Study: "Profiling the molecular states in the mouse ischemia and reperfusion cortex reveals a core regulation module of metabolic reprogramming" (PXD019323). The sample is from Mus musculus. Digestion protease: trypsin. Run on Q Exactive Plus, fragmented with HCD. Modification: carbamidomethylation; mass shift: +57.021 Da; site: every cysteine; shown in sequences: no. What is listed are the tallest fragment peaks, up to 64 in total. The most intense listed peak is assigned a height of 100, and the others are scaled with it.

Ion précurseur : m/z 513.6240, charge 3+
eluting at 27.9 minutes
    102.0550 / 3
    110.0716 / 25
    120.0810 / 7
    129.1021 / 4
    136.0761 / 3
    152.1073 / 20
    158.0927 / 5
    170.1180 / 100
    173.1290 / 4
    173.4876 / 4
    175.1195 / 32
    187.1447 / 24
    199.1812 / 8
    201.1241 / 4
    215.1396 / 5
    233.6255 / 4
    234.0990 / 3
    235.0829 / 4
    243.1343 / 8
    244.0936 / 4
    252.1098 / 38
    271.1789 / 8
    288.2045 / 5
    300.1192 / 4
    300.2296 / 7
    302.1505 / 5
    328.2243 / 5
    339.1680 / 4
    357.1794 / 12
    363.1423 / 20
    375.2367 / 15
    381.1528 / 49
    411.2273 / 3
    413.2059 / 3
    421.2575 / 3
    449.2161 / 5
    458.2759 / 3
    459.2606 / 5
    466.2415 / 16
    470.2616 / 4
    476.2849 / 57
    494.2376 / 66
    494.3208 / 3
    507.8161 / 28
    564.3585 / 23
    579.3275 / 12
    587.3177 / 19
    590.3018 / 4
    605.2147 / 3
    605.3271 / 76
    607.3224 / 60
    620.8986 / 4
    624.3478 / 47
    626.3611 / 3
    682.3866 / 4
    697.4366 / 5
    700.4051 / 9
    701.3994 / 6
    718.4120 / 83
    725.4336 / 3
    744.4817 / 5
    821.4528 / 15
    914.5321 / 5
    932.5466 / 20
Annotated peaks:
mz,ion
175.1195,y1
288.2045,y2
375.2367,y3
476.2849,y4
605.3271,y5
718.4120,y6
932.5466,y7
701.3994,y11(2+)
252.1098,b2
381.1528,b3
494.2376,b4
607.3224,b5
821.4528,b6
411.2273,b6(2+)
158.0927,y1-NH3
271.1789,y2-NH3
458.2759,y4-H2O
459.2606,y4-NH3
587.3177,y5-H2O
700.4051,y6-H2O
914.5321,y7-H2O
234.0990,b2-H2O
235.0829,b2-NH3
363.1423,b3-H2O
466.2415,a4
579.3275,a5
173.1290,int. SI-CO
201.1241,int. SI
215.1396,int. EI-CO
243.1343,int. EI
244.0936,int. NE
300.2296,int. IK[hydroxyisobutyryl]-CO
328.2243,int. IK[hydroxyisobutyryl]
339.1680,int. NEI-H2O
357.1794,int. NEI
470.2616,int. NEII
102.0550,imm E
110.0716,imm H
Possible sequences:
  HNEIIK[hydroxyisobutyryl]LETSIR (90%)
Modified residues: hydroxyisobutyrylation on K6
Chemical formula: C67H115N19O22
Theoretical neutral mass: 1537.8464 Da
Intensity explained: 69%
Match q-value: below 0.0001
Precursor neutral mass: 1537.850 Da
Residues the ladder does not order: none